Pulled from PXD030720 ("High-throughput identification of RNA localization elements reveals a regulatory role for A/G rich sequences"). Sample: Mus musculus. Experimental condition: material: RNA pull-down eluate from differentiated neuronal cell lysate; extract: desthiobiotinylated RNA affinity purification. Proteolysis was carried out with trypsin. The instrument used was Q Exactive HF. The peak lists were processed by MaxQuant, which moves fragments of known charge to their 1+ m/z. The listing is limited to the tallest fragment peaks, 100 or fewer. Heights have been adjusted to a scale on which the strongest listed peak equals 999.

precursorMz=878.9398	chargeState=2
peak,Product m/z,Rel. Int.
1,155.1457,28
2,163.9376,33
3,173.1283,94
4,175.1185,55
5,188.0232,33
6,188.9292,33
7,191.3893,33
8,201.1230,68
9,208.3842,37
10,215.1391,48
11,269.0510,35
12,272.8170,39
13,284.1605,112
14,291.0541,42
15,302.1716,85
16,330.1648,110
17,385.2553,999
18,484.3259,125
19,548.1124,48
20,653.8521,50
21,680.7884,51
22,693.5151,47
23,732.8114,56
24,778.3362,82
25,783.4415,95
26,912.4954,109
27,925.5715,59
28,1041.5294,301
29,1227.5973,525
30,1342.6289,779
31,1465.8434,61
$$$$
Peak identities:
173.13 → a(2)
175.12 → y(1)
201.12 → b(2)
215.14 → internal-LT
284.16 → b(3)-H2O
302.17 → b(3)
330.16 → internal-TLD
385.26 → y(3)
484.33 → y(4)
783.44 → y(7)
912.50 → y(8)
1041.53 → y(9)
1227.60 → y(11)
1342.63 → y(12)
Suggested sequence: SLTLDGEEENGQVPLR
Assignment confidence: almost certain
Modified residues: none; Molecular formula: C73H121N21O29; Monoisotopic mass: 1755.8639 Da; Precursor error: +0.6 ppm; Matched intensity: 82%; Bond coverage: 10 of 15